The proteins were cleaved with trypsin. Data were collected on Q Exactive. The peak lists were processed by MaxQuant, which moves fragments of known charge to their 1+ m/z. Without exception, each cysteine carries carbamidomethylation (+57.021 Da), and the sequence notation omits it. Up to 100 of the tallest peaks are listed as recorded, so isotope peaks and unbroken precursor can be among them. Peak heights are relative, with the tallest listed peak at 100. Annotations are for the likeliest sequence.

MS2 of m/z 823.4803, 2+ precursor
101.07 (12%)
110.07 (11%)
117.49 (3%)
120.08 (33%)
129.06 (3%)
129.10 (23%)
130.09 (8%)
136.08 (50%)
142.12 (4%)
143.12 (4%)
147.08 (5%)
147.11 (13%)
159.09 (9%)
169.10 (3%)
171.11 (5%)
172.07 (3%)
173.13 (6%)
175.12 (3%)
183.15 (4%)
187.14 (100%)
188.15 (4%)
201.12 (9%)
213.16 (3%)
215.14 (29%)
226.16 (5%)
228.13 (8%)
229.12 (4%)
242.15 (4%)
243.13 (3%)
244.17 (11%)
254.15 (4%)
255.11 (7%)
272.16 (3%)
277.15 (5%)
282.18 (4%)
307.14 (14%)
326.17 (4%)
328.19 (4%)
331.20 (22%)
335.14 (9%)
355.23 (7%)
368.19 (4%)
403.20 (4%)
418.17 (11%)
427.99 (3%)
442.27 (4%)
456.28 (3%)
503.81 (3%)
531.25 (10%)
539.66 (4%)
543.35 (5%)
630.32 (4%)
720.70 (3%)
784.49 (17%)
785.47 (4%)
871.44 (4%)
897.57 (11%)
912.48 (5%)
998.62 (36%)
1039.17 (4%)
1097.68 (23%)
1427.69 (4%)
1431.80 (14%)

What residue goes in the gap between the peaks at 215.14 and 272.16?
A difference of 57.02 is observed; it matches glycine (G), residue mass 57.02.

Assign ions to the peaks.
147.11 (y1+ +K) | 244.17 (y2+ +P) | 331.20 (y3+ +S) | 543.35 (y5+ +LV) | 897.57 (y9+) | 998.62 (y10+ +T) | 1097.68 (y11+ +V) | 215.14 (b2+ +TL) | 272.16 (b3+ +G) | 129.10 (y1-H2O+) | 130.09 (y1-NH3+) | 226.16 (y2-H2O+) | 254.15 (b3-H2O+) | 368.19 (b5-H2O+) | 531.25 (b6-H2O+) | 630.32 (b7-H2O+) | 187.14 (a2+) | 143.12 (internal LG-CO) | 171.11 (internal LG) | 172.07 (internal GGG) | 173.13 (internal VT-CO) | 201.12 (internal VT) | 213.16 (internal LV) | 228.13 (internal LGG) | 242.15 (internal VAA) | 335.14 (internal GGGY) | 355.23 (internal VAAI) | 136.08 (imm Y) | 188.15 (a2+ isotope)

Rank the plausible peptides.
TLGGGYVTVAAILVSPK (confident, 99%)

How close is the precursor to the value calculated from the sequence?
Since the calculated m/z is 823.4798, the error works out to +0.6 ppm.